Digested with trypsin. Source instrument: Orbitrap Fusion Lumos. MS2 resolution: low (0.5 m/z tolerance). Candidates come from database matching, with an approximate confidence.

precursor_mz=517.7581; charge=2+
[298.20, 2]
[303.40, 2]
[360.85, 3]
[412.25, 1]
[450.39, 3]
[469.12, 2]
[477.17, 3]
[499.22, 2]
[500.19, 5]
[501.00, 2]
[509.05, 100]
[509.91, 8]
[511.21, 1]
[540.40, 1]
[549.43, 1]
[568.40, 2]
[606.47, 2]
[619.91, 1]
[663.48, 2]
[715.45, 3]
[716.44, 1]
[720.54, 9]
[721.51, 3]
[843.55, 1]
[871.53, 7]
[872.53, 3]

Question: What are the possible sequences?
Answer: QWGGGVM(ox)GVK, probability 99%

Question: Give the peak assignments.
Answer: 509.05 precursor-H2O(2+), 720.54 y8, 871.53 b9-NH3, 721.51 y8 13C, 872.53 b9-NH3 13C, 360.85 y8(2+), 450.39 y4, 715.45 b7-NH3, 568.40 b6-NH3, 606.47 y6, 663.48 y7, 303.40 y3, 298.20 b2-NH3, 716.44 b7-NH3 13C, 412.25 b4-NH3

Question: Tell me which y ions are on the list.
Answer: y3, y4, y6, y7 and y8.

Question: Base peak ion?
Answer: The peak at m/z 509.05 belongs to precursor-H2O(2+), i.e. the whole peptide after loss of water.